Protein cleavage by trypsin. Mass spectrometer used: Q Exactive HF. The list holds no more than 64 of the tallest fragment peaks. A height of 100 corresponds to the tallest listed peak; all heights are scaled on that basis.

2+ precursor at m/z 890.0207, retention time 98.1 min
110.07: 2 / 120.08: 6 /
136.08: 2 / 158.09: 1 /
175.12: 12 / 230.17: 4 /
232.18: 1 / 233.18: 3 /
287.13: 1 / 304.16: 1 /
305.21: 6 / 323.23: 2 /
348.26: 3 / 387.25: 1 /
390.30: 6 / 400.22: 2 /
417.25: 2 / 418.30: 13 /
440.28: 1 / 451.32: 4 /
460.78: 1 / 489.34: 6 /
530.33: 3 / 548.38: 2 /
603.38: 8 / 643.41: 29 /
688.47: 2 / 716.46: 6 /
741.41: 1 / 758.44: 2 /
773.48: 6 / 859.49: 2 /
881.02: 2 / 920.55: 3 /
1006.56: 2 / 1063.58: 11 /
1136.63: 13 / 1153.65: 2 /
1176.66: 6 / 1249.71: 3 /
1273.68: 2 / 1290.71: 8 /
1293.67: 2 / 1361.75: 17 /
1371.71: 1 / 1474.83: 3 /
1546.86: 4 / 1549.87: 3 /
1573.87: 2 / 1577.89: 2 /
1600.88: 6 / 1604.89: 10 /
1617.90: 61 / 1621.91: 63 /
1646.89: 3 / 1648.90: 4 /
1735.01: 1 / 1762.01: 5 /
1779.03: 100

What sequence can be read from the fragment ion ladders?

Precursor m/z 890.0207 at 2+ works out to 1778.027 Da neutral mass.

y-ion series, C-terminus onward, starting at 19.018 (water plus a proton):
y1 175.12: +156.10 = R
y2 304.16: +129.04 = E
y3 417.25: +113.09 = L/I
y4 530.33: +113.08 = L/I
y5 643.41: +113.08 = L/I
y6 758.44: +115.03 = D
y7 859.49: +101.05 = T
y8 1006.56: +147.07 = F
y9 1063.58: +57.02 = G
y10 1176.66: +113.08 = L/I
y11 1290.71: +114.05 = N
y12 1361.75: +71.04 = A
From the final y ion to the full peptide (MH+): 417.28 = L/I with the terminal +304.21

Take a proton (1.007) as the start and read the b series from the N-terminus:
b1 418.30: +417.29 = L/I with the terminal +304.21
b2 489.34: +71.04 = A
b3 603.38: +114.04 = N
b4 716.46: +113.08 = L/I
b5 773.48: +57.02 = G
b6 920.55: +147.07 = F
b8 1136.63: +216.08 = a gap that may be D + T, or E + S (this step gives no order)
b9 1249.71: +113.08 = L/I

The spectrum matches [+304.2071]-LANLGFTDILLER, whose calculated mass is 1778.026 Da. These steps cannot tell L from I.

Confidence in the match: almost certain
Assignments: 120.08 imm F, 158.09 y1-NH3, 175.12 y1, 287.13 y2-NH3, 304.16 y2, 305.21 whole tag, 390.30 a1, 400.22 y3-NH3, 417.25 y3, 418.30 b1, 489.34 b2, 530.33 y4, 603.38 b3, 643.41 y5, 688.47 a4, 716.46 b4, 741.41 y6-NH3, 758.44 y6, 773.48 b5, 859.49 y7, 881.02 prec-H2O^2, 920.55 b6, 1006.56 y8, 1063.58 y9, 1136.63 b8, 1176.66 y10, 1249.71 b9, 1273.68 y11-NH3, 1290.71 y11, 1361.75 y12, 1779.03 prec